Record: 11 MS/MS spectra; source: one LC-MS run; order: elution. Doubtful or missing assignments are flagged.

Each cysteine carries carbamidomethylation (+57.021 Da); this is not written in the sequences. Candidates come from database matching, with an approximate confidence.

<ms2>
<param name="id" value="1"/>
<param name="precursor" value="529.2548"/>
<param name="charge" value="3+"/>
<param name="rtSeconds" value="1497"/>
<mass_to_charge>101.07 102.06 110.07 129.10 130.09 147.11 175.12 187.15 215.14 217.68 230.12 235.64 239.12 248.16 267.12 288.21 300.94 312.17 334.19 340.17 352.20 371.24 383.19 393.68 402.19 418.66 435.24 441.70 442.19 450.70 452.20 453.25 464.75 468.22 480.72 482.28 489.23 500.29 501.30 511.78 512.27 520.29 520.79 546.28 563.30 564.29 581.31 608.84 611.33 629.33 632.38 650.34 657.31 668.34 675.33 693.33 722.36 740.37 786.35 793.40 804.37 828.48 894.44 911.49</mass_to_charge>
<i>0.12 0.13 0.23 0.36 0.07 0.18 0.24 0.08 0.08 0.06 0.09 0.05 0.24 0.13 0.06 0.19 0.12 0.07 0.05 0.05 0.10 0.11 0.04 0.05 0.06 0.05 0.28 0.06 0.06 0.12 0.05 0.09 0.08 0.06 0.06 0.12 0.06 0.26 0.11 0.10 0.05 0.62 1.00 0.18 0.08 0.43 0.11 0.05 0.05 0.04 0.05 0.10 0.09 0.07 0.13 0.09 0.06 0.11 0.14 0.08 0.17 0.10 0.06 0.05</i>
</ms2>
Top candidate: LTHTQSN[Ammonia-loss]QEEM[Oxidation]LR (prob. 0.50); LTHTQSNQ[Ammonia-loss]EEM[Oxidation]LR (prob. 0.25)
The peaks do not settle the modification site.
Explained peaks under the best match:
* 101.07 = immonium Q
* 102.06 = immonium E
* 110.07 = immonium H
* 175.12 = y1+
* 187.15 = a2+
* 215.14 = b2+
* 288.21 = y2+
* 334.19 = b3-H2O+
* 340.17 = int(THT)
* 352.20 = b3+
* 371.24 = y3-CH4SO+
* 383.19 = b7++
* 402.19 = y6-H2O++
* 435.24 = y3+
* 450.70 = y7-H2O++
* 453.25 = b4+
* 500.29 = y4-CH4SO+
* 546.28 = y4-H2O+
* 563.30 = b5-H2O+
* 564.29 = y4+
* 581.31 = b5+
* 629.33 = y5-CH4SO+
* 650.34 = b6-H2O+
* 668.34 = b6+
* 675.33 = y5-H2O+
* 693.33 = y5+
* 804.37 = y6-NH3+

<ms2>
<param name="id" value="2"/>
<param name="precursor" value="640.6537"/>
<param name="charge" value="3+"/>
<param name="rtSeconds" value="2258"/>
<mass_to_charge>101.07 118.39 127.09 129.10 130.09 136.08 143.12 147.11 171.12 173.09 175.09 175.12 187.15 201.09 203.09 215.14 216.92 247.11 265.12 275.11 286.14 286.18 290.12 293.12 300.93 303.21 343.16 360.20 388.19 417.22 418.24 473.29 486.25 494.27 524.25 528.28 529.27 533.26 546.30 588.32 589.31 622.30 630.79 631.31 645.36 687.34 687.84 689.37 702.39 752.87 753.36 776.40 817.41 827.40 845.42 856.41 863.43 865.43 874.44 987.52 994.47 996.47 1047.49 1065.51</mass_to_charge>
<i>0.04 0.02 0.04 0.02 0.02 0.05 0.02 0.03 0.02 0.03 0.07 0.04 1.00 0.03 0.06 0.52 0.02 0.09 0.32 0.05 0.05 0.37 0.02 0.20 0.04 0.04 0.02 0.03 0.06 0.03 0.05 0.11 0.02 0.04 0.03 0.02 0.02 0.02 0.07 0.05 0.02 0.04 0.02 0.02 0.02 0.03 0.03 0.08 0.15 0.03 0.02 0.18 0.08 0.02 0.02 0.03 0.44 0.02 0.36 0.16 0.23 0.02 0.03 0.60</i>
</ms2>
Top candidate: AETLMLQTNTTHATCAR picked at isotope +1 (prob. 0.45)
Explained peaks:
* 101.07 = immonium Q
* 173.09 = a2+
* 175.12 = y1+
* 201.09 = b2+
* 630.79 = y11++
* 687.34 = y12++
* 752.87 = y13++

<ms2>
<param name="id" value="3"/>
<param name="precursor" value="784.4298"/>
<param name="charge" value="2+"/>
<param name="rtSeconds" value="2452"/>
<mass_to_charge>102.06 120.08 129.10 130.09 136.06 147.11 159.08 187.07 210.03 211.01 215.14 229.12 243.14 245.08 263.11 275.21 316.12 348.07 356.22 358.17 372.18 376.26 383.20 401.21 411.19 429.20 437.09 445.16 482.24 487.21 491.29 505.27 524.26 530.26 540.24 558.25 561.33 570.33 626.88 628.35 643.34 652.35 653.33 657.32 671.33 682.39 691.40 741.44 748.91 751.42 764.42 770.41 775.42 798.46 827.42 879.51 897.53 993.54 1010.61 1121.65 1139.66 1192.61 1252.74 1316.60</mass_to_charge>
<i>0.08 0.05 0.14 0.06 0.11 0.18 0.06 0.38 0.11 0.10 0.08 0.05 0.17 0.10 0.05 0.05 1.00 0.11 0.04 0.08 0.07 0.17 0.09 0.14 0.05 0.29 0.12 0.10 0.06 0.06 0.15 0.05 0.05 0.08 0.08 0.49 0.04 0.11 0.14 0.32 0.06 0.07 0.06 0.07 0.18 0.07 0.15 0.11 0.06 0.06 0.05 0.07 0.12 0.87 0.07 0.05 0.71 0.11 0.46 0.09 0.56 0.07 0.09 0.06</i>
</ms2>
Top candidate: ADEIEIVGIHDTKK (prob. 0.99)
Modifications: none | Theoretical neutral mass: 1566.8253 Da
Explained peaks:
* 102.06 = immonium E
* 129.10 = y1-H2O+
* 130.09 = y1-NH3+
* 147.11 = y1+
* 159.08 = a2+
* 187.07 = b2+
* 215.14 = int(EI-CO)
* 243.14 = int(EI)
* 245.08 = int(DE)
* 275.21 = y2+
* 316.12 = b3+
* 356.22 = int(IEI)
* 358.17 = int(DEI)
* 372.18 = int(EIE)
* 376.26 = y3+
* 401.21 = a4+
* 411.19 = b4-H2O+
* 429.20 = b4+
* 482.24 = int(HDTK)
* 487.21 = int(DEIE)
* 491.29 = y4+
* 530.26 = a5+
* 540.24 = b5-H2O+
* 558.25 = b5+
* 561.33 = y10-H2O++
* 570.33 = y10++
* 626.88 = y11++
* 628.35 = y5+
* 643.34 = a6+
* 671.33 = b6+
* 682.39 = y12-H2O++
* 691.40 = y12++
* 741.44 = y6+
* 748.91 = y13++
* 770.41 = b7+
* 775.42 = precursor-H2O++
* 798.46 = y7+
* 827.42 = b8+
* 879.51 = y8-H2O+
* 897.53 = y8+
* 1010.61 = y9+
* 1121.65 = y10-H2O+
* 1139.66 = y10+
* 1192.61 = b11+
* 1252.74 = y11+

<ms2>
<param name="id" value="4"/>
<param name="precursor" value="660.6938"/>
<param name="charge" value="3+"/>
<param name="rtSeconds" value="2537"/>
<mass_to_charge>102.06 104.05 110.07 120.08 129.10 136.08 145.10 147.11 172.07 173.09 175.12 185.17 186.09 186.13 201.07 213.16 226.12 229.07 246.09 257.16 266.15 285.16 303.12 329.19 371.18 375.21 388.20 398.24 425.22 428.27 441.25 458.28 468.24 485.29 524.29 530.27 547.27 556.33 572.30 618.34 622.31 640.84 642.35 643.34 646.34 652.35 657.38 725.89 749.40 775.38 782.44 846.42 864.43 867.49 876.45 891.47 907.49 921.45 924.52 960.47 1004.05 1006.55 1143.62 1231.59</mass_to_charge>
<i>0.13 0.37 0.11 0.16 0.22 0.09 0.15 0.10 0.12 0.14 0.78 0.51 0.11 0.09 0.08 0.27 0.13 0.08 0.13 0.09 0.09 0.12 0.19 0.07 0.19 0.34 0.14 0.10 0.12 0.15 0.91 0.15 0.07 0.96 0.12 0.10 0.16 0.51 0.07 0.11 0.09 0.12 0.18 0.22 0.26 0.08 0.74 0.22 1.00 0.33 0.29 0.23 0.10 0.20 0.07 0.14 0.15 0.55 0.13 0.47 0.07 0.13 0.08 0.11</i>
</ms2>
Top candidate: MNGLIGIHHVTAITSSAEK picked at isotope +1 (prob. 0.99)
Modifications: none | Theoretical neutral mass: 1978.0306 Da
Explained peaks:
* 102.06 = immonium E
* 104.05 = immonium M
* 110.07 = immonium H
* 129.10 = y1-H2O+
* 147.11 = y1+
* 229.07 = b2-NH3+
* 246.09 = b2+
* 303.12 = b3+
* 622.31 = y6+
* 640.84 = y12++
* 725.89 = y14++
* 782.44 = y15++
* 867.49 = y17++
* 907.49 = y9+
* 924.52 = y18++
* 1006.55 = y10+
* 1143.62 = y11+

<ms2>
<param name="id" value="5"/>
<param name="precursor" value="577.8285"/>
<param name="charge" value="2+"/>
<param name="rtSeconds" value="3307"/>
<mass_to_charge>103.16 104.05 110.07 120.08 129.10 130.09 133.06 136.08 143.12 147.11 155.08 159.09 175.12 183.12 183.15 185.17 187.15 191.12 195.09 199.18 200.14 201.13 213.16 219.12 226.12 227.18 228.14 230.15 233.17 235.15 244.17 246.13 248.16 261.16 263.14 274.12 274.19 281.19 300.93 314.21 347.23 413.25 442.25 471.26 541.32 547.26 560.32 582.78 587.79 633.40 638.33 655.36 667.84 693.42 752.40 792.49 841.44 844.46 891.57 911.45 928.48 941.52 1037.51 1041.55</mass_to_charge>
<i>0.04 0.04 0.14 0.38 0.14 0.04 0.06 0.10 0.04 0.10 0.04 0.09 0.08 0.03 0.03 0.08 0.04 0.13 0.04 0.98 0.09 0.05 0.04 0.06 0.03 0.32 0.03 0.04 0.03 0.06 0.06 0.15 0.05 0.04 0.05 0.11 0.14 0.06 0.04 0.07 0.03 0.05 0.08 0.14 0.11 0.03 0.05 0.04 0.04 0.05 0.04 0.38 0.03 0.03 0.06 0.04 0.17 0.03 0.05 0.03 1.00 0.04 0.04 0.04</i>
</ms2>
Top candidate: LISWNVN[Ammonia-loss]GIR (prob. 0.75)
Explained peaks:
* 159.09 = immonium W
* 175.12 = y1+
* 183.12 = int(IS-H2O)
* 199.18 = a2+
* 201.13 = int(IS)
* 227.18 = b2+
* 246.13 = int(SW-CO)
* 274.12 = int(SW)
* 314.21 = b3+
* 442.25 = y4+
* 541.32 = y5+
* 638.33 = y6-NH3+
* 655.36 = y6+
* 841.44 = y7+
* 911.45 = y8-NH3+
* 928.48 = y8+
* 1041.55 = y9+

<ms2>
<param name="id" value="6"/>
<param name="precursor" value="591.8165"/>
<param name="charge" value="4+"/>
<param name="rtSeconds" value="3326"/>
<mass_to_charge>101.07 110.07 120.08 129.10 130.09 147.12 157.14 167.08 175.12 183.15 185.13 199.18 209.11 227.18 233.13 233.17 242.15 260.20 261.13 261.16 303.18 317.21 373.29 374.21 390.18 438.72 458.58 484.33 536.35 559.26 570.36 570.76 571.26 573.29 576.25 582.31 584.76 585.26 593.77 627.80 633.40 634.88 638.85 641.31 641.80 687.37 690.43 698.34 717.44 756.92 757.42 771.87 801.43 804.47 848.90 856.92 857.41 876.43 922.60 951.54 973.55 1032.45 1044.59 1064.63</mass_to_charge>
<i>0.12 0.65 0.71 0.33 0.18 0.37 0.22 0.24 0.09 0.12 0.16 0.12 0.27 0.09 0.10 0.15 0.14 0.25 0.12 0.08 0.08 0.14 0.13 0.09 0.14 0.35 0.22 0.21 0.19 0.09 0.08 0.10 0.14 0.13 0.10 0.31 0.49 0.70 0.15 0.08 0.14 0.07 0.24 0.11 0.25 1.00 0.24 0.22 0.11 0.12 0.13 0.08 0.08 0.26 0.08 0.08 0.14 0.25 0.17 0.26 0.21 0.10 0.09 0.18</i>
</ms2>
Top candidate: QGDKFGTDAEHILFNGPYIIK picked at isotope +1 (prob. 0.90)
Modifications: none | Theoretical neutral mass: 2362.1957 Da
Explained peaks:
* 101.07 = a1+
* 110.07 = immonium H
* 120.08 = immonium F
* 129.10 = y1-H2O+
* 130.09 = y1-NH3+
* 147.12 = y1+
* 199.18 = int(IL-CO)
* 227.18 = int(IL)
* 233.13 = int(PY-CO)
* 233.17 = int(LF-CO)
* 260.20 = y2+
* 261.13 = int(PY)
* 261.16 = int(LF)
* 317.21 = y5++
* 373.29 = y3+
* 374.21 = int(PYI)
* 536.35 = y4+
* 559.26 = b5-NH3+
* 584.76 = b11-H2O++
* 585.26 = b11-NH3++
* 593.77 = b11++
* 633.40 = y5+
* 641.31 = b12-H2O++
* 641.80 = b12-NH3++
* 690.43 = y6+
* 698.34 = b13-NH3++
* 771.87 = b14-NH3++
* 804.47 = y7+
* 856.92 = b16-H2O++
* 857.41 = b16-NH3++
* 951.54 = y8+
* 1032.45 = b10-NH3+
* 1064.63 = y9+

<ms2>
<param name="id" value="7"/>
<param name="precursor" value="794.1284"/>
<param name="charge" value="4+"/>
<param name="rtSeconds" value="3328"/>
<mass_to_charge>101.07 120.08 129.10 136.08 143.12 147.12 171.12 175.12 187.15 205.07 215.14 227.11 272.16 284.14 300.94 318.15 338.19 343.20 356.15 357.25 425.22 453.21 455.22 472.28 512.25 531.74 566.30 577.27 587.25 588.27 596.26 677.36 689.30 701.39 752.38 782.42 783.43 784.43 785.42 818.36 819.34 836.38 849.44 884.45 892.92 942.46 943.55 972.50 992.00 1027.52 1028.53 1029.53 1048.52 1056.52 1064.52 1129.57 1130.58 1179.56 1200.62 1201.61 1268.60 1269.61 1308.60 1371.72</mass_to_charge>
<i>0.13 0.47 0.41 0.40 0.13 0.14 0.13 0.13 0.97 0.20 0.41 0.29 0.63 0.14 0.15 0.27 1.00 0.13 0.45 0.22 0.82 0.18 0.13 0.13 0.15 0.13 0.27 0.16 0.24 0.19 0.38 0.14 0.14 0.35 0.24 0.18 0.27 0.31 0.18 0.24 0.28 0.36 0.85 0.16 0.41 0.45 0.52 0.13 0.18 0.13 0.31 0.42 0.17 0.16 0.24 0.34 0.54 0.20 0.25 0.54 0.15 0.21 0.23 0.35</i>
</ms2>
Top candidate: QMKDADFPEEVVNAYKEN[Deamidated]GGTPWLDYR (prob. 0.98)
Modifications: deamidation on N18 | Theoretical neutral mass: 3172.4448 Da
Explained peaks:
* 101.07 = a1+
* 120.08 = immonium F
* 136.08 = immonium Y
* 175.12 = y1+
* 227.11 = int(PE)
* 284.14 = int(PW)
* 338.19 = y2+
* 356.15 = int(PEE)
* 425.22 = y6++
* 453.21 = y3+
* 455.22 = int(PEEV)
* 512.25 = int(PWLD)
* 531.74 = b9++
* 566.30 = y4+
* 587.25 = b10-H2O++
* 596.26 = b10++
* 689.30 = b6+
* 752.38 = y5+
* 818.36 = b7-H2O+
* 819.34 = b7-NH3+
* 836.38 = b7+
* 849.44 = y6+
* 892.92 = y15++
* 942.46 = y16++
* 992.00 = y17++
* 1056.52 = y18++
* 1064.52 = y9+
* 1179.56 = y10+
* 1308.60 = y11+

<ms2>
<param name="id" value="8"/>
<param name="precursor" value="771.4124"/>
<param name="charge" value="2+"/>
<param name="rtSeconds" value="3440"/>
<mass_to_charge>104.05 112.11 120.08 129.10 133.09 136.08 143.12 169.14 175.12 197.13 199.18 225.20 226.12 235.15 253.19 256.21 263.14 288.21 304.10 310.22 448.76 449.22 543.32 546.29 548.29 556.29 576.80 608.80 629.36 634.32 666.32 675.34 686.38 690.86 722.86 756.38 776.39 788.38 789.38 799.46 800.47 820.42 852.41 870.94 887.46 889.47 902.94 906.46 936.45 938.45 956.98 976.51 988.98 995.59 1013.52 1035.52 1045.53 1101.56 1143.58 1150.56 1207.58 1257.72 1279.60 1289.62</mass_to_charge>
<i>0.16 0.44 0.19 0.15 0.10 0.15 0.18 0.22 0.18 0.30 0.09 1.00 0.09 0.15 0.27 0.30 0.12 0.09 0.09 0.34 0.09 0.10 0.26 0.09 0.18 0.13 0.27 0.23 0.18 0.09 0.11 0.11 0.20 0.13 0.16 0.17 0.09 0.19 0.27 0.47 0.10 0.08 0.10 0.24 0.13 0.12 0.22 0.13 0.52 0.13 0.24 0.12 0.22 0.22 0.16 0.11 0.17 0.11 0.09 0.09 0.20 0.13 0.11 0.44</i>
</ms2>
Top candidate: [Delta:H(2)C(2)]-IIGMDVTDQPALDK (prob. 0.80)
Explained peaks:
* 104.05 = immonium M
* 112.11 = a1+
* 129.10 = y1-H2O+
* 225.20 = a2+
* 253.19 = b2+
* 304.10 = int(GMD)
* 310.22 = b3+
* 543.32 = y5+
* 556.29 = b5+
* 887.46 = y8+
* 1101.56 = y10+
* 1150.56 = b11-NH3+
* 1289.62 = y12+

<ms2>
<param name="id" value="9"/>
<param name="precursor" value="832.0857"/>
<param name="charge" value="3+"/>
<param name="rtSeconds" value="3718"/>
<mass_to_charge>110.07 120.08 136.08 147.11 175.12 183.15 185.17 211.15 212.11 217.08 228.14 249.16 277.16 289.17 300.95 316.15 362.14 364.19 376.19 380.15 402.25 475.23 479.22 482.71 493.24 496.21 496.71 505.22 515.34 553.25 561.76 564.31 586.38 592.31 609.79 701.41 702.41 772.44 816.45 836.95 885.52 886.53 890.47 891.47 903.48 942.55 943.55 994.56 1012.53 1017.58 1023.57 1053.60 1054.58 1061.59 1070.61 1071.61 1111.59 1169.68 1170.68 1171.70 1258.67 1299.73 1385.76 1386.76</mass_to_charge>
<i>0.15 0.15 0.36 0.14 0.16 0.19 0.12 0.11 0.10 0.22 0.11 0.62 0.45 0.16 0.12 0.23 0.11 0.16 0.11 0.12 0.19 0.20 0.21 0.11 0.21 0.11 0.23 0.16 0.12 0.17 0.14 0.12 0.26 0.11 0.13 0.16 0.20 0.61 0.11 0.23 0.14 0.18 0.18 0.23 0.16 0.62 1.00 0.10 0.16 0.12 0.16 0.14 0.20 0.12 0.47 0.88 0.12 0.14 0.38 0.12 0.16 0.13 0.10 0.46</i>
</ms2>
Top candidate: QDEGHSFAHLLFVEQAFNYLK picked at isotope +1 (prob. 0.60)
Explained peaks:
* 110.07 = immonium H
* 120.08 = immonium F
* 136.08 = immonium Y
* 147.11 = y1+
* 496.21 = b9-H2O++
* 496.71 = b9-NH3++
* 505.22 = b9++
* 553.25 = b10-NH3++
* 561.76 = b10++
* 609.79 = b11-NH3++
* 1012.53 = y8+
* 1111.59 = y9+
* 1258.67 = y10+

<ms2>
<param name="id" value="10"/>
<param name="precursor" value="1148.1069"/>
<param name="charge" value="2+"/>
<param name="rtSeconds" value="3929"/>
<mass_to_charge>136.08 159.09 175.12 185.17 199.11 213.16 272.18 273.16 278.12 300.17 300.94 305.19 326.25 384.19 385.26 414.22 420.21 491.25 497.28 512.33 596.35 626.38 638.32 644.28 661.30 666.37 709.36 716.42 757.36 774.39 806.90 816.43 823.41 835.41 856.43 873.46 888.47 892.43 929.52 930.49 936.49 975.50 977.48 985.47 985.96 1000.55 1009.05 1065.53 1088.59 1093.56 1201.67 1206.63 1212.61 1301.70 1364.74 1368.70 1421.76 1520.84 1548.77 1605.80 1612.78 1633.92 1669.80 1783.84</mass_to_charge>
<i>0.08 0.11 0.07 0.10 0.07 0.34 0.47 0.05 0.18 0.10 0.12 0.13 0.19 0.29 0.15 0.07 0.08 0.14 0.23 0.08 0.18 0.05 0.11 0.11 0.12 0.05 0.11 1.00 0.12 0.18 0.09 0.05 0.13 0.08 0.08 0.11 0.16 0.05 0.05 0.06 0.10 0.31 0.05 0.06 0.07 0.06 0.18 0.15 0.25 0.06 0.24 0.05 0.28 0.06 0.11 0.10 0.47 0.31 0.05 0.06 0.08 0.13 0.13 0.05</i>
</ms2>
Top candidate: LVIWNGLMGVFELNAFADGTK (prob. 0.75)
Explained peaks:
* 159.09 = immonium W
* 185.17 = a2+
* 213.16 = b2+
* 305.19 = y3+
* 326.25 = b3+
* 414.22 = int(IWN)
* 420.21 = y4+
* 491.25 = y5+
* 512.33 = b4+
* 626.38 = b5+
* 638.32 = y6+
* 666.37 = b6-NH3+
* 709.36 = y7+
* 806.90 = y15++
* 823.41 = y8+
* 835.41 = y16++
* 936.49 = y9+
* 1065.53 = y10+
* 1212.61 = y11+
* 1368.70 = y13+

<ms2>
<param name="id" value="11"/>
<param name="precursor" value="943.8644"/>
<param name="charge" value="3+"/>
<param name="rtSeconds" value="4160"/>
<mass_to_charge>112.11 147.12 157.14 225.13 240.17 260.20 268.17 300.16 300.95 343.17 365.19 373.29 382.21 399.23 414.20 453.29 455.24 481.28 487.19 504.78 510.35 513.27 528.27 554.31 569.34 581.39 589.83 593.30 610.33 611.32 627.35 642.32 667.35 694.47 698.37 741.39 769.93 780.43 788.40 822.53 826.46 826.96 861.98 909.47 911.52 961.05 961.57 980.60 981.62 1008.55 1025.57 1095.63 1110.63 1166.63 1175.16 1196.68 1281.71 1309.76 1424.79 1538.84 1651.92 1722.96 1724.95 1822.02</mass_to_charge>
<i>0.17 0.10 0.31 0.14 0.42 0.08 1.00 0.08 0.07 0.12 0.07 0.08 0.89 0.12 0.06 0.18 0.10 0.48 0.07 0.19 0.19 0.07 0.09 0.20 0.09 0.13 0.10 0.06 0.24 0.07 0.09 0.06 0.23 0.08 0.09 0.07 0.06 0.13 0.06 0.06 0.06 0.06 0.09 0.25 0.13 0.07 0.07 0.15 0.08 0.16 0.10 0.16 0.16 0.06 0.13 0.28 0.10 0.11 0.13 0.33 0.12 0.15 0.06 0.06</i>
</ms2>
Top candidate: [Delta:H(2)C(2)]-IQNVEGLEVVAINDLTDASQLAHLLK (prob. 0.90)
Modifications: an acetaldehyde adduct on the N-terminus | Theoretical neutral mass: 2828.5284 Da
Explained peaks:
* 112.11 = a1+
* 147.12 = y1+
* 240.17 = a2+
* 260.20 = y2+
* 268.17 = b2+
* 300.16 = int(EGL)
* 343.17 = int(NVE)
* 365.19 = b3-NH3+
* 373.29 = y3+
* 382.21 = b3+
* 399.23 = int(VEGL)
* 414.20 = int(AIND)
* 453.29 = a4+
* 481.28 = b4+
* 510.35 = y4+
* 581.39 = y5+
* 589.83 = y11-H2O++
* 593.30 = b5-NH3+
* 610.33 = b5+
* 667.35 = b6+
* 694.47 = y6+
* 769.93 = y14++
* 780.43 = b7+
* 822.53 = y7+
* 826.46 = y15++
* 826.96 = y15++ M+1
* 861.98 = y16++
* 909.47 = b8+
* 911.52 = y17++
* 961.05 = y18++
* 980.60 = y9+
* 1008.55 = b9+
* 1025.57 = y19++
* 1095.63 = y10+
* 1110.63 = y21++
* 1166.63 = y22-NH3++
* 1175.16 = y22++
* 1196.68 = y11+
* 1281.71 = y24++
* 1309.76 = y12+
* 1424.79 = y13+
* 1538.84 = y14+
* 1651.92 = y15+
* 1722.96 = y16+
* 1822.02 = y17+

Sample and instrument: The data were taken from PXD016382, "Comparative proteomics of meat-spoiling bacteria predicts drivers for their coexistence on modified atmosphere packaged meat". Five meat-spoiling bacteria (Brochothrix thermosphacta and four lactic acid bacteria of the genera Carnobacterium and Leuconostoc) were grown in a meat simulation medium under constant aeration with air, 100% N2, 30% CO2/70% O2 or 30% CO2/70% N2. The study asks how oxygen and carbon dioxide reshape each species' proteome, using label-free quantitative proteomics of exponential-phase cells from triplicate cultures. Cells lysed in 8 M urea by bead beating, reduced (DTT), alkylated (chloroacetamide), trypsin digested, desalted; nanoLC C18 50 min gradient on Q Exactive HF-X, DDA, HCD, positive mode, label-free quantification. Protein cleavage by trypsin. Note that the data were acquired on Q Exactive HF-X with HCD fragmentation.